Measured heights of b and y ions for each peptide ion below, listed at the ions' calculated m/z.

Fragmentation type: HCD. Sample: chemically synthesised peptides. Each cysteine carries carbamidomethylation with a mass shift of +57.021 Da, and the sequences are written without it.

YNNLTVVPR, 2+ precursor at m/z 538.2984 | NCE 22
• 175.119: 2 "y1"
• 272.172: 42 "y2"
• 278.114: 46 "b2"
• 371.240: 31 "y3"
• 392.156: 29 "b3"
• 399.745: 4 "y7^2"
• 456.767: 5 "y8^2"
• 470.309: 30 "y4"
• 505.241: 27 "b4"
• 571.356: 100 "y5"
• 606.288: 6 "b5"
• 684.440: 21 "y6"
• 705.357: 5 "b6"
• 798.483: 38 "y7"
• 804.425: 5 "b7"
• 901.478: 1 "b8"
• 912.526: 5 "y8"

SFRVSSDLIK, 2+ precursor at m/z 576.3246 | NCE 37
• 147.113: 24 "y1"
• 235.108: 2 "b2"
• 260.197: 8 "y2"
• 289.158: 1 "b5^2"
• 373.281: 3 "y3"
• 390.188: 3 "b7^2"
• 391.209: 3 "b3"
• 446.730: 1 "b8^2"
• 459.274: 1 "y8^2"
• 488.308: 1 "y4"
• 490.277: 1 "b4"
• 575.340: 1 "y5"
• 577.309: 1 "b5"
• 662.372: 1 "y6"
• 664.341: 1 "b6"
• 779.368: 100 "b7"
• 892.452: 37 "b8"
• 917.541: 1 "y8"
• 1005.536: 6 "b9"

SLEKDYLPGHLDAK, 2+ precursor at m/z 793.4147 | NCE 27
• 147.113: 11 "y1"
• 201.123: 22 "b2"
• 218.150: 19 "y2"
• 330.166: 6 "b3"
• 333.177: 11 "y3"
• 446.261: 7 "y4"
• 458.261: 5 "b4"
• 573.288: 19 "b5"
• 583.320: 7 "y5"
• 628.835: 20 "y11^2"
• 640.341: 5 "y6"
• 684.843: 13 "b12^2"
• 693.357: 21 "y12^2"
• 720.362: 13 "b13^2"
• 737.394: 100 "y7"
• 849.435: 33 "b7"
• 850.478: 27 "y8"
• 1013.541: 25 "y9"
• 1128.568: 42 "y10"
• 1140.568: 6 "b10"
• 1253.652: 5 "b11"
• 1256.663: 9 "y11"
• 1368.679: 7 "b12"
• 1385.706: 7 "y12"

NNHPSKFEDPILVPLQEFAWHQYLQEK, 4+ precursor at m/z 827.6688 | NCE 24
• 147.113: 1 "y1"
• 229.093: 1 "b2"
• 276.155: 1 "y2"
• 366.152: 2 "b3"
• 404.214: 1 "y3"
• 517.298: 1 "y4"
• 535.239: 6 "b9^2"
• 583.765: 1 "b10^2"
• 606.305: 2 "y14^3"
• 639.328: 1 "y15^3"
• 640.307: 4 "b11^2"
• 675.336: 1 "y10^2"
• 680.361: 1 "y5"
• 696.849: 4 "b12^2"
• 739.857: 1 "y11^2"
• 746.383: 5 "b13^2"
• 747.069: 2 "y18^3"
• 785.411: 1 "y19^3"
• 788.399: 1 "b20^3"
• 794.910: 1 "b14^2"
• 803.886: 1 "y12^2"
• 808.420: 1 "y6"
• 828.425: 100 "y20^3"
• 851.452: 1 "b15^2"
• 860.428: 1 "y13^2"
• 877.448: 1 "y21^3"
• 908.954: 12 "y14^2"
• 915.481: 1 "b16^2"
• 931.126: 1 "b23^3"
• 945.479: 1 "y7"
• 954.443: 1 "b8"
• 958.489: 4 "y15^2"
• 980.002: 1 "b17^2"
• 981.508: 1 "y24^3"
• 1015.031: 3 "y16^2"
• 1053.536: 1 "b18^2"
• 1054.521: 1 "b26^3"
• 1069.470: 2 "b9"
• 1071.573: 1 "y17^2"
• 1120.099: 3 "y18^2"
• 1131.558: 1 "y8"
• 1177.613: 1 "y19^2"
• 1202.595: 1 "y9"
• 1491.759: 1 "b13"

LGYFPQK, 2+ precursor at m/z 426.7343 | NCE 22
• 147.113: 4 "y1"
• 171.113: 20 "b2"
• 260.150: 1 "y4^2"
• 275.171: 1 "y2"
• 334.176: 10 "b3"
• 341.682: 8 "y5^2"
• 372.224: 33 "y3"
• 481.245: 3 "b4"
• 519.293: 24 "y4"
• 578.297: 1 "b5"
• 682.356: 43 "y5"
• 706.356: 2 "b6"
• 739.377: 100 "y6"